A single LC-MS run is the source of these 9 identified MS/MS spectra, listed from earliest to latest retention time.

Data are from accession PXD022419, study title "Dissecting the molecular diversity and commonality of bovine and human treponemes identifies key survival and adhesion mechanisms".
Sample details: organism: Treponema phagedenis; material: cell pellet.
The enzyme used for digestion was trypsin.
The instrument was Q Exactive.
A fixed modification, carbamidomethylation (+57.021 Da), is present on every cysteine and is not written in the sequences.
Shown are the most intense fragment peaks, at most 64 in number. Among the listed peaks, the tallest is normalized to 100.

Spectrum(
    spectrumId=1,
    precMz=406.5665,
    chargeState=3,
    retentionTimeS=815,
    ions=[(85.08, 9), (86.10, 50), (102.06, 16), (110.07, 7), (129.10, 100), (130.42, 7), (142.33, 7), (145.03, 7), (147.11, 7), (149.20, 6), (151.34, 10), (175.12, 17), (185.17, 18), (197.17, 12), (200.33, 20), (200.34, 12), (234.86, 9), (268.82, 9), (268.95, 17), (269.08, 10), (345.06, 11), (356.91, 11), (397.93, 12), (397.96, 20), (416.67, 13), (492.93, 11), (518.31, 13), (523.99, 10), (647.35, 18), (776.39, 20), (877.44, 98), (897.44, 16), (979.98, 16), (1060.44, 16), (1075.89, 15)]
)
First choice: KIVTEENTKR, 99%
Formula: C51H92N16O18
Error: +0.1 ppm
Neutral mass: 1216.678 Da
Ion assignments: {"immonium L/I": 86.10, "immonium E": 102.06, "y1": 175.12, "y4": 518.31, "y5": 647.35, "y6": 776.39, "y7": 877.44}

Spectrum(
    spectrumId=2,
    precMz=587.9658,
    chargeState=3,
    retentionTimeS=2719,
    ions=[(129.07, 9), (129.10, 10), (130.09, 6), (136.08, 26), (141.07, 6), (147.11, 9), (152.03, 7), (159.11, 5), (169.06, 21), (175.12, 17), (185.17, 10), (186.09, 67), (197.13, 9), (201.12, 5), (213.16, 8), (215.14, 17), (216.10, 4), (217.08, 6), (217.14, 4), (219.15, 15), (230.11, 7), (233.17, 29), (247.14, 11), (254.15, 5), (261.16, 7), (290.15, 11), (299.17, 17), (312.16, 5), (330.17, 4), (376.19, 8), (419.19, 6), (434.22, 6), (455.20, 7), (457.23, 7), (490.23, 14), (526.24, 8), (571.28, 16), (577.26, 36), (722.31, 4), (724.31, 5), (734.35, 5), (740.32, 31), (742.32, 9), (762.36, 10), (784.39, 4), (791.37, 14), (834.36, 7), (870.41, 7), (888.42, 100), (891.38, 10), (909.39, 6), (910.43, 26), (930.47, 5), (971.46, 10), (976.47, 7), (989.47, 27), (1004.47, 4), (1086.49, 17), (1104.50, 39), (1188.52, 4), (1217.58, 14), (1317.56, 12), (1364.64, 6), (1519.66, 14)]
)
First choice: GQIVFIDTPGYHASEK, 99%
Formula: C80H120N20O25
Error: +1.3 ppm
Neutral mass: 1760.876 Da
Ion assignments: {"y1-H2O": 129.10, "y1-NH3": 130.09, "immonium Y": 136.08, "y1": 147.11, "b2-NH3": 169.06, "internal-IV-CO": 185.17, "b2": 186.09, "internal-IV": 213.16, "internal-DT": 217.08, "internal-VF-CO": 219.15, "internal-FI-CO": 233.17, "internal-VF": 247.14, "internal-FI": 261.16, "b3": 299.17, "internal-IDT-H2O": 312.16, "internal-IDT": 330.17, "internal-FID": 376.19, "y4": 434.22, "internal-PGYH": 455.20, "internal-PGYHA": 526.24, "y5": 571.28, "y6": 734.35, "y7": 791.37, "y8-H2O": 870.41, "y8": 888.42, "y9-H2O": 971.46, "y9": 989.47, "y10-H2O": 1086.49, "y10": 1104.50, "y11": 1217.58, "y12": 1364.64}

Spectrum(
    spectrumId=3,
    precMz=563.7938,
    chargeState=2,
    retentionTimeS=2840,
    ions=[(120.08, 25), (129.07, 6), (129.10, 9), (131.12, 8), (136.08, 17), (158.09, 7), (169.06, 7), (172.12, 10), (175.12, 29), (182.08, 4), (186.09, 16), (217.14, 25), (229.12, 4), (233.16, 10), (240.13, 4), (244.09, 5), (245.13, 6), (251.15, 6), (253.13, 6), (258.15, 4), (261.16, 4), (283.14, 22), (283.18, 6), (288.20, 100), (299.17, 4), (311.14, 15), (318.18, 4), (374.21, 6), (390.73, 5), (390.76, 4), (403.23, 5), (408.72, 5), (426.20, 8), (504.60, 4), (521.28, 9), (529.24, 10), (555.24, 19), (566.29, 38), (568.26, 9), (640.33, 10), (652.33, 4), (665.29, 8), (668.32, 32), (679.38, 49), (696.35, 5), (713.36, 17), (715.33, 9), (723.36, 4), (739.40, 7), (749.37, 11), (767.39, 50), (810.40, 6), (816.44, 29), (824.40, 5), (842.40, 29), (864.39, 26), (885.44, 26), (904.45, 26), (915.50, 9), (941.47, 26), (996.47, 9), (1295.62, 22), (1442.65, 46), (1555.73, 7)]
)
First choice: LQGLFYEEK, 90%
Formula: C53H79N11O16
Error: +2.1 ppm
Neutral mass: 1125.573 Da
Ion assignments: {"immonium F": 120.08, "y1-H2O": 129.10, "immonium Y": 136.08, "y2-H2O": 258.15, "b3": 299.17, "y4": 568.26, "y5": 715.33, "y6-H2O": 810.40, "y7": 885.44, "y8-NH3": 996.47}
Likely interfering peptide: GQVEFLYDR (2+, m/z 563.78): y1 175.12, b2 186.09, y4 566.29, y5 713.36, y6 842.40, y7 941.47

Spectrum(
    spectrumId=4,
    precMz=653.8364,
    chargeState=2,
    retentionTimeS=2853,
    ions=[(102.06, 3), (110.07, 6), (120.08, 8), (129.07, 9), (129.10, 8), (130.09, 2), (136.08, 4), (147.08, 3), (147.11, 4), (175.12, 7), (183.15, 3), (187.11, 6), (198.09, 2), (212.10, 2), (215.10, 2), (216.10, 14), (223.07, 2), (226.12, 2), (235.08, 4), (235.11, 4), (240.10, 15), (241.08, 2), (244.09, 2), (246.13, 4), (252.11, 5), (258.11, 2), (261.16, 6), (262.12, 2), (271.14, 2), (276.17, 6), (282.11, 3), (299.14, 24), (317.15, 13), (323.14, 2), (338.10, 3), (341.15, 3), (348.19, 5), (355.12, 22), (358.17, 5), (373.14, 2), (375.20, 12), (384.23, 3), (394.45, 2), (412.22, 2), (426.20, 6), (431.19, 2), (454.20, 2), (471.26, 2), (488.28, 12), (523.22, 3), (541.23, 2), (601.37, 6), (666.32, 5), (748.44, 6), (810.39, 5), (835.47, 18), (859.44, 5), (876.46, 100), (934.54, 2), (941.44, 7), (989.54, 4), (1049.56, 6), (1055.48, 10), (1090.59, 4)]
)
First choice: EQDVSFIINNK, 99%
Formula: C57H91N15O20
Error: +1.4 ppm
Neutral mass: 1305.658 Da
Ion assignments: {"a1": 102.06, "immonium F": 120.08, "y1-H2O": 129.10, "y1-NH3": 130.09, "y1": 147.11, "b2-H2O": 240.10, "b2-NH3": 241.08, "b2": 258.11, "y2": 261.16, "internal-SFI": 348.19, "b3-H2O": 355.12, "y3-NH3": 358.17, "b3": 373.14, "y3": 375.20, "b4-H2O": 454.20, "y4-NH3": 471.26, "y4": 488.28, "b5-H2O": 541.23, "y5": 601.37, "y6": 748.44, "y7": 835.47, "y8": 934.54, "y9": 1049.56}

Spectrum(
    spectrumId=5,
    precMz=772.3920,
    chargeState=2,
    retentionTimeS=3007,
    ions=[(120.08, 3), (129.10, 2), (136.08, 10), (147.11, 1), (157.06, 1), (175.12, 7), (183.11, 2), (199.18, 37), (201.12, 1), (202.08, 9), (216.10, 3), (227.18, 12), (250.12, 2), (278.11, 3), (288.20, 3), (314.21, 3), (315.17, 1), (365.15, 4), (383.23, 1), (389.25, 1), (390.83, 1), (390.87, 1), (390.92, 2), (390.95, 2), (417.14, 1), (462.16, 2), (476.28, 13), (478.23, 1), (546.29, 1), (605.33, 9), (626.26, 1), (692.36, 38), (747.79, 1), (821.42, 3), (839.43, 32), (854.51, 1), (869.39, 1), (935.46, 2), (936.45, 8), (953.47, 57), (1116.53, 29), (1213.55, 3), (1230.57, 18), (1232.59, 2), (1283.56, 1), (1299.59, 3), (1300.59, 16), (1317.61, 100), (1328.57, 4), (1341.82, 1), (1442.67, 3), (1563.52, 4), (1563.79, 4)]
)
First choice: LISNYNFSESTLR, 99%
Formula: C68H106N18O23
Error: +1.1 ppm
Neutral mass: 1542.769 Da
Ion assignments: {"immonium F": 120.08, "immonium Y": 136.08, "y1": 175.12, "internal-IS-H2O": 183.11, "a2": 199.18, "internal-IS": 201.12, "internal-SN": 202.08, "b2": 227.18, "internal-NY-CO": 250.12, "internal-NY": 278.11, "y2": 288.20, "b3": 314.21, "internal-ISN": 315.17, "internal-SNY": 365.15, "y3": 389.25, "y4": 476.28, "internal-ISNY": 478.23, "y5": 605.33, "y6": 692.36, "y7-H2O": 821.42, "y7": 839.43, "y8-H2O": 935.46, "y8-NH3": 936.45, "y8": 953.47, "y9": 1116.53, "y10-NH3": 1213.55, "y10": 1230.57, "y11-H2O": 1299.59, "y11-NH3": 1300.59, "y11": 1317.61}

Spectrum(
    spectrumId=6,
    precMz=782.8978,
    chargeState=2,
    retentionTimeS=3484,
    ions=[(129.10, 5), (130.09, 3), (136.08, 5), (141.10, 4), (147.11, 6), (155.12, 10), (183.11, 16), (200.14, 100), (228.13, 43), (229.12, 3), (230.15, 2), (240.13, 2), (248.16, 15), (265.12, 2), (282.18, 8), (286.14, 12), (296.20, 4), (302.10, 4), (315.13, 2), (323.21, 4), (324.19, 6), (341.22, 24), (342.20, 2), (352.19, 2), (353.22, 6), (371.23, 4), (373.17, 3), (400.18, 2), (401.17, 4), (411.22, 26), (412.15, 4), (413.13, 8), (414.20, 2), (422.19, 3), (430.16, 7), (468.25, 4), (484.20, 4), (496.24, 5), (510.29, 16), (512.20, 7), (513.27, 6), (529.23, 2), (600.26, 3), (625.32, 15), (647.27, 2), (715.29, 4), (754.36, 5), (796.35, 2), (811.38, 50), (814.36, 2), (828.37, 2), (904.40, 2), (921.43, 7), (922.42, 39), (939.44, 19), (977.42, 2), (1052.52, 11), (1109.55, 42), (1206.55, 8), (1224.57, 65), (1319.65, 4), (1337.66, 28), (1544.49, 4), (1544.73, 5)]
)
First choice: NLLDGLQGEDVYTK, 99%
Formula: C68H109N17O25
Error: +1.9 ppm
Neutral mass: 1563.781 Da
Ion assignments: {"y1-H2O": 129.10, "y1-NH3": 130.09, "immonium Y": 136.08, "y1": 147.11, "a2": 200.14, "b2": 228.13, "internal-LD": 229.12, "y2-H2O": 230.15, "y2": 248.16, "internal-YT": 265.12, "internal-LDG": 286.14, "internal-GED": 302.10, "internal-QGE": 315.13, "b3-H2O": 323.21, "b3-NH3": 324.19, "b3": 341.22, "internal-LLD": 342.20, "internal-GEDV": 401.17, "y3": 411.22, "internal-DGLQ": 414.20, "internal-QGED": 430.16, "b5-NH3": 496.24, "y4": 510.29, "b5": 513.27, "y5": 625.32, "y6": 754.36, "y7": 811.38, "y8-H2O": 921.43, "y8-NH3": 922.42, "y8": 939.44, "y9": 1052.52, "y10": 1109.55, "y11-H2O": 1206.55, "y11": 1224.57, "y12-H2O": 1319.65, "y12": 1337.66}

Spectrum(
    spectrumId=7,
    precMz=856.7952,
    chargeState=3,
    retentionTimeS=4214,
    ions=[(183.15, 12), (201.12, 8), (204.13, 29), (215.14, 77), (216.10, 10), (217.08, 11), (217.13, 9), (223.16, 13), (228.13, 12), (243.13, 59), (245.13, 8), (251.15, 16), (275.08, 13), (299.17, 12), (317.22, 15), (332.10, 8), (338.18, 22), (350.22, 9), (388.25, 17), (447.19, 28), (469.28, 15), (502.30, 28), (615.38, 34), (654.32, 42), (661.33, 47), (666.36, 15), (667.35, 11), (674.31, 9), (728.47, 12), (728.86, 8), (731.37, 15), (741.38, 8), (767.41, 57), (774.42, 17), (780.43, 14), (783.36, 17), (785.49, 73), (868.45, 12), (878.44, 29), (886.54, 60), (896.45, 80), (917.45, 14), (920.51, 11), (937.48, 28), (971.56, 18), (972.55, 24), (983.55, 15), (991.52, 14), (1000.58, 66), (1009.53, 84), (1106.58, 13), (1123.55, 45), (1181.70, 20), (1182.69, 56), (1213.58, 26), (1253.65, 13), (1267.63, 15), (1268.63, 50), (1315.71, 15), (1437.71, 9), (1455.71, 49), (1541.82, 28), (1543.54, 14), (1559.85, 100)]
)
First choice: IETSQTVHIPFSDINTGLLNAIGK, 99%
Formula: C114H186N30O37
Error: +1.7 ppm
Neutral mass: 2567.364 Da
Ion assignments: {"internal-TV": 201.12, "y2": 204.13, "a2": 215.14, "internal-SQ": 216.10, "internal-PF-CO": 217.13, "internal-HI-CO": 223.16, "internal-IN": 228.13, "b2": 243.13, "internal-PF": 245.13, "internal-HI": 251.15, "internal-LNA": 299.17, "y3": 317.22, "internal-TVH": 338.18, "internal-VHI": 350.22, "y4": 388.25, "internal-PFSD": 447.19, "y5": 502.30, "y6": 615.38, "internal-PFSDIN": 674.31, "y7": 728.47, "b7-H2O": 741.38, "y15++": 780.43, "y8": 785.49, "a8": 868.45, "b8-H2O": 878.44, "y9": 886.54, "b8": 896.45, "y10-NH3": 983.55, "b9-H2O": 991.52, "y10": 1000.58, "b9": 1009.53, "b10": 1106.58, "b11": 1253.65, "y13": 1315.71, "b13-H2O": 1437.71, "b13": 1455.71, "y15": 1559.85}

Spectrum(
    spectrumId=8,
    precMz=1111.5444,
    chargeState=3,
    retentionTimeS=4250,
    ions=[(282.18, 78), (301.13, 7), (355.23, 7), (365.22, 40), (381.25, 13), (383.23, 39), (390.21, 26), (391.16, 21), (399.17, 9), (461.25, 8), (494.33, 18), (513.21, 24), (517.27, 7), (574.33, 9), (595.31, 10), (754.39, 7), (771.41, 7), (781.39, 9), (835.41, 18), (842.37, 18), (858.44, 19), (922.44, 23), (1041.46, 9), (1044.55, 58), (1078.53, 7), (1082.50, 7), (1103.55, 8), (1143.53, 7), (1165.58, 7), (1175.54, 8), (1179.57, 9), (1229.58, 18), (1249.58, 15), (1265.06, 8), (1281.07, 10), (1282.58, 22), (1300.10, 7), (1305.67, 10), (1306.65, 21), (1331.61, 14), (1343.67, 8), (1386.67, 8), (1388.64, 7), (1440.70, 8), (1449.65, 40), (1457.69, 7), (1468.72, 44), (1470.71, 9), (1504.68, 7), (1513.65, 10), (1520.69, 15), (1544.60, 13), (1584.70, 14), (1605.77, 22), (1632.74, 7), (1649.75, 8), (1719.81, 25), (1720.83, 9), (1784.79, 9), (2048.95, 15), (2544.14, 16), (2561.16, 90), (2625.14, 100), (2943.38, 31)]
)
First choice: VLIPAITPDWNSLEAQAGYSM[+15.9949]HSGGM[+15.9949]LAGWK, 90%
Formula: C149H226N38O45S2
Error: +3.2 ppm
Neutral mass: 3331.611 Da
Ion assignments: {"internal-IPA": 282.18, "internal-PAIT": 383.23, "y3": 390.21, "internal-PDW": 399.17, "y4": 461.25, "b5": 494.33, "internal-PDWN": 513.21, "y5": 574.33, "internal-PAITPD": 595.31, "y8-CH4SO": 771.41, "y8": 835.41, "y9-CH4SO": 858.44, "y9": 922.44, "y12-CH4SO": 1229.58, "y14-CH4SO": 1449.65, "y14": 1513.65, "y15-CH4SO": 1520.69, "y15": 1584.70, "y20-CH4SO": 2048.95, "y24-CH4SO": 2561.16, "y24": 2625.14, "b28": 2943.38}

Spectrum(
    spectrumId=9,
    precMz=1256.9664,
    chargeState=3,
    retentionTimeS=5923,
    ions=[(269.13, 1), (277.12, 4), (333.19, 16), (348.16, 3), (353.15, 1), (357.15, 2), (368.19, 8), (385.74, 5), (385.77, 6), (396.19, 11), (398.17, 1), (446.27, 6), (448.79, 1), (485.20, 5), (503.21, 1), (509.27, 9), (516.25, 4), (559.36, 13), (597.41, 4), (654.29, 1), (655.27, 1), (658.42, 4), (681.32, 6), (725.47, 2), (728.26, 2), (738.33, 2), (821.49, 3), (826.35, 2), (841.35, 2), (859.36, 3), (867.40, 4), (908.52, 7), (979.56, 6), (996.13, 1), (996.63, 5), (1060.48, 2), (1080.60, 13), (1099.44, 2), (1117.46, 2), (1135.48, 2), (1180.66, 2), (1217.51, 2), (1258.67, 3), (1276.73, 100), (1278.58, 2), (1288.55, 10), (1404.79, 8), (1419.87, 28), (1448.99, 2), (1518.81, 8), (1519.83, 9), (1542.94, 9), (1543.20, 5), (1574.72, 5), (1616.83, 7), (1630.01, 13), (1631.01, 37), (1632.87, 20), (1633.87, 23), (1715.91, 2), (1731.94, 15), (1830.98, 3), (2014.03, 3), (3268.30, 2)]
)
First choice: ETANSCTIDAATAVSVFEAVVNNQPVTASYVLITGR, 90%
Formula: C162H262N44O57S
Error: +2.6 ppm
Neutral mass: 3767.877 Da
Ion assignments: {"internal-FE": 277.12, "y3": 333.19, "internal-FEA": 348.16, "internal-NNQ": 357.15, "b4-H2O": 398.17, "y4": 446.27, "b5-H2O": 485.20, "b5": 503.21, "y5": 559.36, "y6": 658.42, "y7": 821.49, "b8-H2O": 859.36, "y8": 908.52, "y9": 979.56, "y10": 1080.60, "b11-NH3": 1117.46, "b12-H2O": 1217.51, "y24-H2O++": 1258.67, "y12": 1276.73, "b13-H2O": 1288.55, "y13": 1404.79, "y14": 1518.81, "b16-NH3": 1574.72, "y15": 1632.87, "y15 M+1": 1633.87, "y16": 1731.94}